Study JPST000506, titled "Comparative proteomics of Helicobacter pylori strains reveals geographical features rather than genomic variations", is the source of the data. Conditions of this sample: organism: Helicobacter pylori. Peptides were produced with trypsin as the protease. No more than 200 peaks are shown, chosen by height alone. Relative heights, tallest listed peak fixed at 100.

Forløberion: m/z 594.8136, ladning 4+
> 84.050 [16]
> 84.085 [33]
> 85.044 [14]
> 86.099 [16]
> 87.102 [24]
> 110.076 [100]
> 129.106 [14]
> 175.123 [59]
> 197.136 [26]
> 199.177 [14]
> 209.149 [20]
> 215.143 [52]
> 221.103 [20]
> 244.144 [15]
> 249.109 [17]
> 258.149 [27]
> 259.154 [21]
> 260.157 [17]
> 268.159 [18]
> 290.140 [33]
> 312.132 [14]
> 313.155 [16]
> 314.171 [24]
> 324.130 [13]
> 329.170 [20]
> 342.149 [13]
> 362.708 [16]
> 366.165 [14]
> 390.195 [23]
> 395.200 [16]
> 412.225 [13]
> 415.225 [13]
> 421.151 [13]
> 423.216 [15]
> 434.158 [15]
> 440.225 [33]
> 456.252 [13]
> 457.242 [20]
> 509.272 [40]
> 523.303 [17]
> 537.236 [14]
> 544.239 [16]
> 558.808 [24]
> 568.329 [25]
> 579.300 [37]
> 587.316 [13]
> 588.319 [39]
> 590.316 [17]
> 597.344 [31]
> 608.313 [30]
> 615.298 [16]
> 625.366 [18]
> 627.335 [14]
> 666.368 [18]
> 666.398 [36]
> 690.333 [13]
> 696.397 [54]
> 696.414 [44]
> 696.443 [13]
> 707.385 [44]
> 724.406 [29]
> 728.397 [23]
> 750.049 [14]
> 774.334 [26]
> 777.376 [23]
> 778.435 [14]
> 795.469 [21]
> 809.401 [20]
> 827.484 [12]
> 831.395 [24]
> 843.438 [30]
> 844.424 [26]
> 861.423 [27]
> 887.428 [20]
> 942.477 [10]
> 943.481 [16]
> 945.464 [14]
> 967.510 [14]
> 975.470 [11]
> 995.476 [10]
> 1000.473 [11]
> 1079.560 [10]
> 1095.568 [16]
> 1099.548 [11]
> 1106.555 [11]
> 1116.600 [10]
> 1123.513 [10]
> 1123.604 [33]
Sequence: KGDRPAVVNGEHVIITERDDR [0.90]
Mods: none; Molecular formula: C99H166N34O34; Calculated monoisotopic mass: 2375.2306 Da; Precursor mass error: -2.2 ppm; Source protein: Fumarate reductase flavoprotein subunit (frdA, Q9ZMP0); Organism: Helicobacter pylori
Peak annotations: L/I immonium at 86.10 | y2 at 290.14 | int GEH at 324.13 | b7++ at 362.71 | b4-NH3 at 440.23 | y8++ at 509.27 | y4-NH3 at 544.24 | y9++ at 558.81 | precursor-H2O++++ at 590.32 | y16+++ at 608.31 | y10++ at 627.34 | a7 at 696.41 | b7-NH3 at 707.39 | b7 at 724.41 | b14-NH3++ at 728.40 | y20+++ at 750.05 | y6-NH3 at 774.33 | y13++ at 777.38 | y7-NH3 at 887.43 | b11-NH3 at 1106.56 | y9 at 1116.60 | b11 at 1123.60